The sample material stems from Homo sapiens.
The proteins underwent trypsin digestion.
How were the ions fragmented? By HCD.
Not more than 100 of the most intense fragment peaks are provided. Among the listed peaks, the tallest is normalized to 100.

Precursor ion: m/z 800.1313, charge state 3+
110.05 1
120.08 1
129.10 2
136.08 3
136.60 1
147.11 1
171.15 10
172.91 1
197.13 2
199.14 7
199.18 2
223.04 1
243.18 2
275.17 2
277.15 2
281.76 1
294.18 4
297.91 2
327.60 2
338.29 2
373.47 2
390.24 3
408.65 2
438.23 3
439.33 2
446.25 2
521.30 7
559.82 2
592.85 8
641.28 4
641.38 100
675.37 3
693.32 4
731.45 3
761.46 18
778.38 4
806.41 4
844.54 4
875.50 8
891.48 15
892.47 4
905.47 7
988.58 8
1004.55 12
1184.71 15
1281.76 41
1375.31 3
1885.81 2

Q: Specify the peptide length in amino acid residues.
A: It has 22 residues.

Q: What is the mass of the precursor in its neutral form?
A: The value is 2397.372 Da, the product of (m/z − 1.00728) and 3.

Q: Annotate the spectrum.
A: 129.10 y1-H2O; 136.08 immonium Y; 147.11 y1; 171.15 a2; 197.13 internal-PV; 199.14 b2; 275.17 y3; 294.18 internal-PPV; 438.23 y4; 592.85 y11++; 641.38 y12++; 761.46 y7; 778.38 b7; 875.50 y8; 891.48 b8; 988.58 y9; 1004.55 b9; 1184.71 y11; 1281.76 y12

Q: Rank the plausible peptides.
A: VVMGDIYLLLPPVINPIIYGAK (99%)

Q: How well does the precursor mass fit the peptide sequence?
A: Computed m/z 800.1321, giving -1.0 ppm error.

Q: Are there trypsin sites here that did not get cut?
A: Zero missed sites.